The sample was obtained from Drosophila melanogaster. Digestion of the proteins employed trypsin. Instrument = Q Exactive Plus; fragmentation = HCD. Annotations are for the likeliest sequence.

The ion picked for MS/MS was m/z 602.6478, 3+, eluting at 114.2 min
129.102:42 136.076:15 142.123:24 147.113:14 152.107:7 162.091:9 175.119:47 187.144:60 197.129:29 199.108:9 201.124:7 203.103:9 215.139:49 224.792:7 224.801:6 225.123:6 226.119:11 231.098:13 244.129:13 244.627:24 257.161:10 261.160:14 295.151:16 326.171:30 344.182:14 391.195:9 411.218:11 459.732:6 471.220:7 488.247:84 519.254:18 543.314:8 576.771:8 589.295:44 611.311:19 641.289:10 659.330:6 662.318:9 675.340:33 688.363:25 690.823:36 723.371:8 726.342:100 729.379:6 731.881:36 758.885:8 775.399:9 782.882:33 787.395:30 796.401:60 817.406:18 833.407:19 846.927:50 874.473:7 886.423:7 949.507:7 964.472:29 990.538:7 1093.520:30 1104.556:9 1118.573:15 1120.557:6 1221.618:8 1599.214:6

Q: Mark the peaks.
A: y(1) +R at 175.119; y(3) +TD at 391.195; y(4) +P at 488.247; y(4)(2+) at 244.627; y(5) +T at 589.295; y(5)(2+) at 295.151; y(6) +V at 688.363; y(7) +E at 817.406; y(8) +F at 964.472; y(9) +E at 1093.520; y(10) +K at 1221.618; y(10)(2+) at 611.311; y(12)(2+) +GA at 675.340; y(13)(2+) +I at 731.881; y(14)(2+) +E at 796.401; y(15)(2+) +T at 846.927; b(2) +IT at 215.139; b(3) +E at 344.182; b(10) at 1118.573; y(4)-17 at 471.220; y(13)-17(2+) at 723.371; y(14)-18(2+) at 787.395; b(2)-18 at 197.129; b(3)-18 at 326.171; a(2) at 187.144; int TP at 199.108; int VT at 201.124; int TE-28 at 203.103; int TE at 231.098; int GAK at 257.161

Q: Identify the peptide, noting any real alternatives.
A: ITEIGAKEFEVTPTDR, 99%

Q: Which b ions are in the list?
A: b2, b3 and b10.

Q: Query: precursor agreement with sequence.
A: That is an error of +0.5 ppm, since the calculated m/z is 602.6475.

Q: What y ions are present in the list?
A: y1, y3, y4, y5, y6, y7, y8, y9, y10, y12, y13, y14 and y15.